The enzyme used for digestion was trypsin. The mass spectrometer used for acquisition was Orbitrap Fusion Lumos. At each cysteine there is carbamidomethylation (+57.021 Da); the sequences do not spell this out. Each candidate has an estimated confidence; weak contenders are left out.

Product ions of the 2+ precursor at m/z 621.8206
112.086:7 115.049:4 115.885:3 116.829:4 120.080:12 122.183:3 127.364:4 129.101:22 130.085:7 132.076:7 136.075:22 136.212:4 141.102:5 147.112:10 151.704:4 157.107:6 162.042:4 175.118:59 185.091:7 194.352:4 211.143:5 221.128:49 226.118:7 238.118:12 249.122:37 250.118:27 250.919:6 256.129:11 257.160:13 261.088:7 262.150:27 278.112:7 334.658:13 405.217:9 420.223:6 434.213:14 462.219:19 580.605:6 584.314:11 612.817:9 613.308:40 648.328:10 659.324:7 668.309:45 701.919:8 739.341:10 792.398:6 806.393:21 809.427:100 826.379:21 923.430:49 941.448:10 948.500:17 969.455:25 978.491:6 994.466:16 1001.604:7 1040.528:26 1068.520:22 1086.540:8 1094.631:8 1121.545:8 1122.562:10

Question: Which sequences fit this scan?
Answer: NYRPQFYVR, 99%

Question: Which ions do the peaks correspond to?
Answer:
* 112.086 = imm(R-NH3)
* 120.080 = imm(F)
* 136.075 = imm(Y)
* 157.107 = y1-H2O
* 175.118 = y1
* 226.118 = int(PQ)
* 250.118 = a2
* 257.160 = y2-NH3
* 261.088 = b2-NH3
* 278.112 = b2
* 405.217 = y6^2+
* 420.223 = y3-NH3
* 434.213 = b3
* 584.314 = y4
* 612.817 = precursor-H2O^2+
* 613.308 = precursor-NH3^2+
* 659.324 = b5
* 792.398 = y6-NH3
* 806.393 = b6
* 809.427 = y6
* 948.500 = y7-NH3
* 969.455 = b7
* 1040.528 = a8
* 1068.520 = b8

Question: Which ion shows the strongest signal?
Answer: You are looking at y6 at m/z 809.427, which corresponds to the last 6 residues (PQFYVR), charge 1+.

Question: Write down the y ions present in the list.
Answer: y1, y4 and y6.

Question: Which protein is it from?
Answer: Elongation factor Tu (tuf, A5FIJ9), residues 327 to 335.